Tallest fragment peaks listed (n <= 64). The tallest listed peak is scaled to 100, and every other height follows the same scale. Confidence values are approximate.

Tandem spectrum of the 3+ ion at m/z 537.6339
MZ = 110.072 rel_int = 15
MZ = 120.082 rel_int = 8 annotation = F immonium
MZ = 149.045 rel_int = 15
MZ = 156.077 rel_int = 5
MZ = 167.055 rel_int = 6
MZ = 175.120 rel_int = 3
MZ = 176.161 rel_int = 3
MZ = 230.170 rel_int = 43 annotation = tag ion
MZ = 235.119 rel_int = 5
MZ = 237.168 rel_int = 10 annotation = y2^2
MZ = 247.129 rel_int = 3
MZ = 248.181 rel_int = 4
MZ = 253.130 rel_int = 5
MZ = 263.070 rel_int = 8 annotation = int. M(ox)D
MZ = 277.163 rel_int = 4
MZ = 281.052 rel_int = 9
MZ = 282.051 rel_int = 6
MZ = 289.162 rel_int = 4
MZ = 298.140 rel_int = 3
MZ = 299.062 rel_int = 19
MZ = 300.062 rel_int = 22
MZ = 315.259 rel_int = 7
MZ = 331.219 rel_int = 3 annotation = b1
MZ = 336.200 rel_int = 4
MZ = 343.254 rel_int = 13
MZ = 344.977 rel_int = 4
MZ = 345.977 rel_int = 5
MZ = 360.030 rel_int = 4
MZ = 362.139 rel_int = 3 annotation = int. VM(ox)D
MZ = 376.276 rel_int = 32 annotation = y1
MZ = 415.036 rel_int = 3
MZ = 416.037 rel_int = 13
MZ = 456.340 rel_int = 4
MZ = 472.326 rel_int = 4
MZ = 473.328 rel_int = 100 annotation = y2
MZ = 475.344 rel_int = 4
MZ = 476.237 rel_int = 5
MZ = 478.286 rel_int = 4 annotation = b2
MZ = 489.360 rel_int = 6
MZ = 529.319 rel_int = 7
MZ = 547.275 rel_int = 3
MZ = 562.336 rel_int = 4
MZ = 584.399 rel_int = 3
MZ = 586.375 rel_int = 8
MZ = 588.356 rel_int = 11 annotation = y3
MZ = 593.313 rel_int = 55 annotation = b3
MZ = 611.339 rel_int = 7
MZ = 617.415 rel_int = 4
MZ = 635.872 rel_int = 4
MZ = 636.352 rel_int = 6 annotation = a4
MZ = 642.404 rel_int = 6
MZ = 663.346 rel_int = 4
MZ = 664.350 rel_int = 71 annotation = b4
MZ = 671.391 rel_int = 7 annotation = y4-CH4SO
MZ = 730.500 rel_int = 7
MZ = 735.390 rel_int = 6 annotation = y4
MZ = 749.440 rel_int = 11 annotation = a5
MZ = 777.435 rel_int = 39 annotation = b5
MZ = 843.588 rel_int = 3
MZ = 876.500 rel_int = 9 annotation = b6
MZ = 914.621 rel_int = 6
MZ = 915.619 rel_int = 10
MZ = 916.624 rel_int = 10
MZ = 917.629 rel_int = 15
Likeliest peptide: (tmt)-TFDAIVM(ox)DPK(tmt), 0.99
PTMs: a TMT 6/10/11-plex tag on the N-terminus, oxidation on M7 and a TMT 6/10/11-plex tag on K10
Molecular formula: C67[13C]8H121N13[15N]2O21S
Calculated mass: 1609.8791 Da
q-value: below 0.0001
Organism: Rattus norvegicus

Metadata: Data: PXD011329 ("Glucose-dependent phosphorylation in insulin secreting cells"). The analysed material came from Rattus norvegicus. The study asks how glucose stimulation changes protein phosphorylation and kinase activity over time in insulin-secreting rat beta-cells. INS-1E cells were exposed to high glucose (16.7 mM) or kept at low glucose (2.5 mM) for 5, 30 and 60 min. Samples were TMT10plex-multiplexed, so each run holds several conditions, and both phospho-enriched and non-enriched fractions were analysed. Experimental condition: strain: INS-1E; material: cell lysate; medium: Krebs-Ringer bicarbonate HEPES buffer; multiplexed conditions: high glucose 16.7 mM and low glucose 2.5 mM at 5, 30 and 60 min. The sample was digested using trypsin. The mass spectrometer used for acquisition was LTQ Orbitrap Elite.